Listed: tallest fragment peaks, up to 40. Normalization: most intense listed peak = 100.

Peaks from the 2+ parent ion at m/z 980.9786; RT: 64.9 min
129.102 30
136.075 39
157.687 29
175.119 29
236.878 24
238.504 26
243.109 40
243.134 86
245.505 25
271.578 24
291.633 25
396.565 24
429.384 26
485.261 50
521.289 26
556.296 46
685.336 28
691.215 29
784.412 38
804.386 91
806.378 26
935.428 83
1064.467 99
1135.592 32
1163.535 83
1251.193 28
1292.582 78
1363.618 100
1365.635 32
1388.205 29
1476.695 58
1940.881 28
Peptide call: LEIELAEVEMPGLMAC(cam)R
Match confidence: 50%
Not ruled out: LELELAEVEMPGLMAC(cam)R (50%)
Fragment matches, assuming the first: 175.119 y1 | 243.134 b2 | 485.261 b4 | 804.386 y7 | 935.428 y8 | 1064.467 y9 | 1163.535 y10 | 1292.582 y11 | 1363.618 y12 | 1476.695 y13

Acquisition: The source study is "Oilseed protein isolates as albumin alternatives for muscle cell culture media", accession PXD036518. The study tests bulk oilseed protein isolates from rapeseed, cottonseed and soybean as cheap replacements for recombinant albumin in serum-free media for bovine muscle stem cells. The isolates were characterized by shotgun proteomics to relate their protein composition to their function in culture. Sample conditions: organism: Brassica napus; material: rapeseed protein isolate; extract: alkaline extraction, acid precipitation, soluble at pH 7.2, ultrafiltration 3 kDa. Digest: trypsin. The instrument was Orbitrap Exploris 480, and the fragmentation method was HCD.